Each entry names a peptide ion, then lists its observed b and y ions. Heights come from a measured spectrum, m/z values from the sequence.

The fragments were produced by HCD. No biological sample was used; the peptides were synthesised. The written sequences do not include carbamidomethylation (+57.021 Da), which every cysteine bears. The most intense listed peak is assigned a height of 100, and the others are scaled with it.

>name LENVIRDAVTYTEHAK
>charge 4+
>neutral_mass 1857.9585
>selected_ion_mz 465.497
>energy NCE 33
| Product m/z | abundance | Annotation |
| ---: | ---: | ---: |
| 147.113 | 43.8 | y1 |
| 218.150 | 16.9 | y2 |
| 243.134 | 44.9 | b2 |
| 293.153 | 7.2 | y5^2 |
| 355.209 | 41.6 | y3 |
| 357.177 | 11.8 | b3 |
| 374.685 | 18.7 | y6^2 |
| 420.732 | 6.9 | b7^2 |
| 425.209 | 13.7 | y7^2 |
| 456.245 | 21.4 | b4 |
| 456.251 | 21.4 | b8^2 |
| 484.251 | 28.9 | y4 |
| 556.309 | 4.8 | b10^2 |
| 585.299 | 100.0 | y5 |
| 645.826 | 9.8 | y11^2 |
| 702.367 | 37.8 | y12^2 |
| 748.362 | 60.7 | y6 |
| 751.902 | 17.0 | y13^2 |
| 808.923 | 6.1 | y14^2 |
| 849.410 | 64.4 | y7 |
| 911.495 | 13.3 | b8 |
| 1010.563 | 7.0 | b9 |
| 1111.611 | 4.5 | b10 |
END

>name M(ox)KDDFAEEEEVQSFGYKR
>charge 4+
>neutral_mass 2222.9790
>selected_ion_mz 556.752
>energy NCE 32
| Product m/z | abundance | Annotation |
| ---: | ---: | ---: |
| 175.119 | 36.8 | y1 |
| 253.599 | 4.7 | b4^2 |
| 262.153 | 5.0 | y4^2 |
| 276.138 | 10.9 | b2 |
| 303.214 | 14.5 | y2 |
| 327.134 | 10.2 | b5^2 |
| 328.847 | 3.5 | y8^3 |
| 335.687 | 8.3 | y5^2 |
| 362.652 | 12.5 | b6^2 |
| 379.203 | 36.1 | y6^2 |
| 391.165 | 5.6 | b3 |
| 427.173 | 14.8 | b7^2 |
| 443.233 | 55.0 | y7^2 |
| 466.277 | 11.0 | y3 |
| 491.695 | 6.2 | b8^2 |
| 492.767 | 68.5 | y8^2 |
| 500.904 | 0.8 | y12^3 |
| 506.192 | 33.4 | b4 |
| 523.299 | 60.9 | y4 |
| 556.216 | 0.9 | b9^2 |
| 557.288 | 87.4 | y9^2 |
| 621.809 | 69.9 | y10^2 |
| 653.260 | 81.2 | b5 |
| 670.367 | 43.2 | y5 |
| 686.331 | 62.5 | y11^2 |
| 724.297 | 58.5 | b6 |
| 750.852 | 36.3 | y12^2 |
| 757.399 | 100.0 | y6 |
| 786.370 | 7.2 | y13^2 |
| 853.340 | 24.0 | b7 |
| 885.458 | 71.5 | y7 |
| 982.382 | 5.6 | b8 |
| 984.526 | 22.6 | y8 |
| 1111.425 | 1.0 | b9 |
| 1113.569 | 9.0 | y9 |
| 1242.611 | 3.2 | y10 |
END

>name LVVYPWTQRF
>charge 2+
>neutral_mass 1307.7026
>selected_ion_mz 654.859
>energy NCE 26
| Product m/z | abundance | Annotation |
| ---: | ---: | ---: |
| 166.086 | 1.6 | y1 |
| 213.160 | 45.5 | b2 |
| 312.228 | 38.6 | b3 |
| 322.187 | 1.2 | y2 |
| 417.716 | 34.8 | y6^2 |
| 450.246 | 1.6 | y3 |
| 475.292 | 6.4 | b4 |
| 499.248 | 16.6 | y7^2 |
| 548.782 | 2.3 | y8^2 |
| 551.294 | 4.3 | y4 |
| 572.344 | 0.4 | b5 |
| 598.317 | 0.6 | y9^2 |
| 737.373 | 5.6 | y5 |
| 834.426 | 100.0 | y6 |
| 997.489 | 36.1 | y7 |
| 1096.557 | 35.7 | y8 |
| 1195.626 | 1.8 | y9 |
END

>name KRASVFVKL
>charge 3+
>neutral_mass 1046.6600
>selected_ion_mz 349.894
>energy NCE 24
| Product m/z | abundance | Annotation |
| ---: | ---: | ---: |
| 132.102 | 59.6 | y1 |
| 222.140 | 3.1 | b4^2 |
| 253.670 | 40.7 | y4^2 |
| 260.197 | 67.1 | y2 |
| 271.674 | 13.4 | b5^2 |
| 303.205 | 3.2 | y5^2 |
| 345.208 | 15.7 | b6^2 |
| 359.265 | 49.7 | y3 |
| 394.742 | 11.1 | b7^2 |
| 443.272 | 7.6 | b4 |
| 458.790 | 10.3 | b8^2 |
| 460.290 | 16.6 | y8^2 |
| 506.334 | 100.0 | y4 |
| 542.341 | 20.8 | b5 |
| 605.402 | 6.6 | y5 |
| 689.409 | 29.0 | b6 |
| 788.478 | 43.7 | b7 |
END

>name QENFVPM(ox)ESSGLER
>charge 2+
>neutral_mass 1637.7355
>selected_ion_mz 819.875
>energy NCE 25
| Product m/z | abundance | Annotation |
| ---: | ---: | ---: |
| 175.119 | 0.6 | y1 |
| 258.108 | 5.9 | b2 |
| 304.162 | 0.4 | y2 |
| 372.151 | 4.0 | b3 |
| 474.267 | 0.7 | y4 |
| 511.235 | 11.6 | y9^2 |
| 519.220 | 11.6 | b4 |
| 560.769 | 1.5 | y10^2 |
| 561.299 | 0.5 | y5 |
| 618.288 | 17.5 | b5 |
| 648.331 | 2.3 | y6 |
| 691.324 | 0.5 | y12^2 |
| 777.374 | 1.6 | y7 |
| 924.409 | 1.7 | y8 |
| 1021.462 | 100.0 | y9 |
| 1120.530 | 9.7 | y10 |
| 1267.599 | 3.2 | y11 |
| 1381.642 | 5.7 | y12 |
END

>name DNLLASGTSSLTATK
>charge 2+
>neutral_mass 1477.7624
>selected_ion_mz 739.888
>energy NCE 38
| Product m/z | abundance | Annotation |
| ---: | ---: | ---: |
| 147.113 | 3.7 | y1 |
| 230.077 | 100.0 | b2 |
| 248.160 | 6.6 | y2 |
| 319.198 | 6.3 | y3 |
| 343.161 | 31.4 | b3 |
| 420.245 | 13.6 | y4 |
| 456.245 | 2.3 | b4 |
| 533.329 | 3.9 | y5 |
| 620.361 | 4.0 | y6 |
| 707.393 | 3.8 | y7 |
| 808.441 | 2.3 | y8 |
| 865.463 | 6.4 | y9 |
| 952.495 | 11.9 | y10 |
| 1023.532 | 15.0 | y11 |
| 1136.616 | 4.5 | y12 |
END

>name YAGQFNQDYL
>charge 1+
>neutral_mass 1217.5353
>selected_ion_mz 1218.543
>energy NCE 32
| Product m/z | abundance | Annotation |
| ---: | ---: | ---: |
| 235.108 | 100.0 | b2 |
| 292.129 | 21.4 | b3 |
| 295.165 | 13.8 | y2 |
| 420.188 | 63.2 | b4 |
| 567.256 | 38.7 | b5 |
| 681.299 | 28.8 | b6 |
| 809.358 | 12.5 | b7 |
END

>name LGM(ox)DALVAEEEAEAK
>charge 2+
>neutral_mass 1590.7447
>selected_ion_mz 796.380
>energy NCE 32
| Product m/z | abundance | Annotation |
| ---: | ---: | ---: |
| 147.113 | 9.0 | y1 |
| 171.113 | 7.5 | b2 |
| 218.150 | 18.3 | y2 |
| 318.148 | 13.6 | b3 |
| 347.193 | 9.6 | y3 |
| 418.230 | 18.8 | y4 |
| 433.175 | 20.1 | b4 |
| 504.212 | 30.0 | b5 |
| 547.272 | 13.3 | y5 |
| 617.296 | 15.2 | b6 |
| 676.315 | 17.3 | y6 |
| 716.365 | 6.5 | b7 |
| 805.357 | 23.7 | y7 |
| 876.395 | 100.0 | y8 |
| 916.444 | 0.9 | b9 |
| 975.463 | 84.7 | y9 |
| 1045.487 | 0.6 | b10 |
| 1088.547 | 47.8 | y10 |
| 1159.584 | 16.7 | y11 |
| 1245.567 | 0.6 | b12 |
| 1274.611 | 18.0 | y12 |
| 1478.668 | 1.7 | y14 |
END